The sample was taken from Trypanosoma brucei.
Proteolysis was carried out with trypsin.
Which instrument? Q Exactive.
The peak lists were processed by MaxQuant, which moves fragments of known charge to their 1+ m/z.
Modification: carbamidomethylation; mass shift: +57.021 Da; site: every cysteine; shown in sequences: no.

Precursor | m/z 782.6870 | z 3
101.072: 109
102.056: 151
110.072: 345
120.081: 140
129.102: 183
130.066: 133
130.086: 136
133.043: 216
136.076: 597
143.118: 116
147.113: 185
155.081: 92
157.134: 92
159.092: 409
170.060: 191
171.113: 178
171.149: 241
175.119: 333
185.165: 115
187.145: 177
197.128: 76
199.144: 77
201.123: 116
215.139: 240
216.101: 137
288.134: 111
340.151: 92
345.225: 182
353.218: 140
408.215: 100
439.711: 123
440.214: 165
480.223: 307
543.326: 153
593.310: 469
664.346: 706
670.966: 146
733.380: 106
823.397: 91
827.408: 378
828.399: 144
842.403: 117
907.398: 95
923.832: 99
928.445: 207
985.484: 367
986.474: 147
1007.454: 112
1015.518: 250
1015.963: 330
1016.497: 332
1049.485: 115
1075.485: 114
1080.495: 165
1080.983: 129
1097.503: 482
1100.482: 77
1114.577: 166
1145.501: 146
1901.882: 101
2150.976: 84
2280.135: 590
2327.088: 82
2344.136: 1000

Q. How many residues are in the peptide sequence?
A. The peptide is 19 residues long.

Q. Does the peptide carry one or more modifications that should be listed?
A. No modification to report.

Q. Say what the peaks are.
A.
m/z 175.119: y1
m/z 480.223: y4
m/z 593.310: y5
m/z 664.346: y6
m/z 827.408: y7
m/z 928.445: y8
m/z 985.484: y9
m/z 1145.501: y10
m/z 1901.882: y16
m/z 1015.963: y17++
m/z 1080.495: y18++
m/z 842.403: b6
m/z 1100.482: b8
m/z 1007.454: y17-NH3++
m/z 288.134: a2
m/z 101.072: immonium Q
m/z 102.056: immonium E
m/z 133.043: immonium C(cam)
m/z 136.076: immonium Y
m/z 159.092: immonium W

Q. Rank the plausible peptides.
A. WEELRQEETCGTYALSSMR 0.99